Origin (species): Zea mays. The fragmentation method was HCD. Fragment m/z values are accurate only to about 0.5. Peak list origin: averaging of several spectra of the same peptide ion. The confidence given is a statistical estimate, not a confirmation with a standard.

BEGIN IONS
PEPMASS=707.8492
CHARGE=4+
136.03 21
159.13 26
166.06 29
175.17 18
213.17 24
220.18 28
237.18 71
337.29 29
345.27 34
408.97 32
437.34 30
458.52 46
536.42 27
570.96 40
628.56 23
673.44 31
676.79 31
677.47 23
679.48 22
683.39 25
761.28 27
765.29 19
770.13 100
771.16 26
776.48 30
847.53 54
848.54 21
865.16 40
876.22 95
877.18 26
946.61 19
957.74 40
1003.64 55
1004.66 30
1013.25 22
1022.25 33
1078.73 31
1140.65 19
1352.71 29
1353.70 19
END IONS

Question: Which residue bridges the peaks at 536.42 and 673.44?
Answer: The spacing comes out at 137.02. That corresponds to histidine (H), residue mass 137.06.

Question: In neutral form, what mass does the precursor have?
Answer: 2827.368 Da. Working: subtract the proton mass 1.00728 from the m/z, then multiply by 4.

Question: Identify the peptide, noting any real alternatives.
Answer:
* VHSVLHIEYPDWPDHGVATNTDAVR (confidence 0.99)

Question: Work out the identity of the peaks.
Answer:
y(1)	175.17
y(3)	345.27
y(7)	776.48
y(8)	847.53
y(9)	946.61
y(10)	1003.64
y(11)	1140.65
y(11)²⁺	570.96
y(12)²⁺	628.56
y(13)	1352.71
y(13)²⁺	676.79
y(14)²⁺	770.13
y(16)²⁺	876.22
y(17)²⁺	957.74
y(18)²⁺	1022.25
y(20)³⁺	765.29
y(23)³⁺	865.16
b(2)	237.18
b(5)	536.42
b(6)	673.44
b(6)²⁺	337.29
b(8)²⁺	458.52
y(18)-H2O²⁺	1013.25
y(19)²⁺ or b(9)	1078.73
imm Y	136.03
imm W	159.13
y(8) M+1	848.54
y(10) M+1	1004.66
y(13) M+1	1353.70

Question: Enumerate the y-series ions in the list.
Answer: y1, y3, y7, y8, y9, y10, y11, y12, y13, y14, y16, y17, y18, y20 and y23.